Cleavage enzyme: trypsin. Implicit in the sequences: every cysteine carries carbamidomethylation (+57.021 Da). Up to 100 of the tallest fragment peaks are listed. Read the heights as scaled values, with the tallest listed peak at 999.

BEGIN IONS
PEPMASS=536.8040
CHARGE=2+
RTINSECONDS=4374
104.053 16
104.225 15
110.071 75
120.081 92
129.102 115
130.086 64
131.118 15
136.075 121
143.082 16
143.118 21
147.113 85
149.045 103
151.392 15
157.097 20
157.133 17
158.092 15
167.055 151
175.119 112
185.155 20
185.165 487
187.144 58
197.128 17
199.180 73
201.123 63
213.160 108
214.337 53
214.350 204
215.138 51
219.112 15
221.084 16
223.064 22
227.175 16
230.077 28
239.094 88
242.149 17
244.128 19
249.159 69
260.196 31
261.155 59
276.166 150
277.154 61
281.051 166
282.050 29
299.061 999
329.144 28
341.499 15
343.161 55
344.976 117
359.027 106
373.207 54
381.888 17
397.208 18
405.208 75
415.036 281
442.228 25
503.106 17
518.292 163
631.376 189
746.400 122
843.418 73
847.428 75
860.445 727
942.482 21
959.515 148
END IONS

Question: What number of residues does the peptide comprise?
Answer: A total of 9 residues.

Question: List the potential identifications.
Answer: IVNDLIETR
Est. probability: 0.99

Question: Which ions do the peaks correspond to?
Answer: 175.119: y1 +R, 276.166: y2 +T, 405.208: y3 +E, 518.292: y4 +I, 631.376: y5 +L, 746.400: y6 +D, 860.445: y7 +N, 959.515: y8 +V, 213.160: b2 +IV, 442.228: b4 +ND, 158.092: y1-NH3, 843.418: y7-NH3, 942.482: y8-NH3, 185.165: a2, 329.144: int(VND), 343.161: int(NDL)

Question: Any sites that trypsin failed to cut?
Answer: Count: 0.

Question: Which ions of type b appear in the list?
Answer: b2 and b4.

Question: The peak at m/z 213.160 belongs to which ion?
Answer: The annotation at m/z 213.160 is b2, which stands for the first 2 residues (IV), charge 1+.